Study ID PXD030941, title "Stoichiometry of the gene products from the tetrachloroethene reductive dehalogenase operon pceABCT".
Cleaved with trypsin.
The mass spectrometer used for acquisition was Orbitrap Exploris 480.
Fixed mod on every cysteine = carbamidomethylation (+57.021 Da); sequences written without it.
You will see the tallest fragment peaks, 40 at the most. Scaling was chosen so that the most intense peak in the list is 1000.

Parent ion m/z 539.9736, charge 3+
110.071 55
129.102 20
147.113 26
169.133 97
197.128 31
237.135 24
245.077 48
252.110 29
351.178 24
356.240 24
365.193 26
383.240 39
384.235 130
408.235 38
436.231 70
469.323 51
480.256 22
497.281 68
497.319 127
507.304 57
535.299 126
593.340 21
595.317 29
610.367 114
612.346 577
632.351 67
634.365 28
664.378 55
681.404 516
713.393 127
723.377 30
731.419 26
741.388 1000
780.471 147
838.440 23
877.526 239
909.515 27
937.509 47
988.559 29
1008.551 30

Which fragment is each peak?
y1 at 147.113; y3 at 383.240; y4 at 497.281; y5 at 610.367; y6 at 681.404; y7 at 780.471; y8 at 877.526; b3 at 384.235; b4 at 497.319; b5 at 612.346; b6 at 741.388; b7 at 838.440; b8 at 937.509; b9 at 1008.551; y1-H2O at 129.102; y4-NH3 at 480.256; y5-NH3 at 593.340; y6-NH3 at 664.378; y9-H2O at 988.559; b5-NH3 at 595.317; b6-H2O at 723.377; a3 at 356.240; a4 at 469.323; a6 at 713.393; a8 at 909.515; int. PV-CO at 169.133; int. PV at 197.128; int. HV at 237.135; int. DE at 245.077; int. NH at 252.110; int. NHV at 351.178; int. INH at 365.193; int. AINH at 436.231; int. PVAINH at 632.351; H immonium at 110.071

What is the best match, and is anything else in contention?
RNLIDEPVAINHVK
Confidence in the match: 0.99

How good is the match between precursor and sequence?
The m/z calculates to 539.9739, so the error is -0.5 ppm.

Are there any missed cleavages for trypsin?
The count is 1, after R1.